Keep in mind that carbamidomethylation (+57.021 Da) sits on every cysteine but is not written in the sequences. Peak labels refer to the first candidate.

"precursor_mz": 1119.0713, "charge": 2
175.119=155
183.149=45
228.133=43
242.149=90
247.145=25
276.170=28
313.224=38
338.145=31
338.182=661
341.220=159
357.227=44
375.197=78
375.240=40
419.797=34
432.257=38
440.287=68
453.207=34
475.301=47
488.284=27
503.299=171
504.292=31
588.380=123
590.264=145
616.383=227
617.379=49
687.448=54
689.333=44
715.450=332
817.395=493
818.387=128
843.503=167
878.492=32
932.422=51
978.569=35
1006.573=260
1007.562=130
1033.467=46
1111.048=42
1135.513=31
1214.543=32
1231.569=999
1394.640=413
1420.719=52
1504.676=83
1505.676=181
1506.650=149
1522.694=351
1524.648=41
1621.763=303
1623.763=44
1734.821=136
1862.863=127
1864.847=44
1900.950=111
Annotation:
175.119 y1
228.133 int(VQ)
242.149 int(GAL)
247.145 int(FV)
276.170 b2
338.182 y2
341.220 int(LVQ)
357.227 b3-18
375.240 b3
432.257 b4
453.207 y3
475.301 a5
503.299 b5
590.264 y4
616.383 b6
689.333 y5
715.450 b7
817.395 y7
843.503 b8
932.422 y8
1006.573 b9
1033.467 y9
1214.543 y11-17
1231.569 y11
1394.640 y12
1504.676 y13-18
1505.676 y13-17
1522.694 y13
1621.763 y14
1734.821 y15
ID: KFVGALVQYPTTDGAVHDYR, probability 99%
Modifications: none | Theoretical neutral mass: 2236.1277 Da | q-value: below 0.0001 | From protein: Glycine dehydrogenase (decarboxylating) (gcvP, Q1D7X2) | Position in protein: 211-230 | Species: Myxococcus xanthus | Measured neutral mass: 2236.128 Da

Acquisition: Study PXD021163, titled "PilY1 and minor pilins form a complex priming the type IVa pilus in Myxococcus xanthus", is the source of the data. Species of origin: Myxococcus xanthus DK 1622. Protein cleavage by trypsin. The measurements were made on Q Exactive.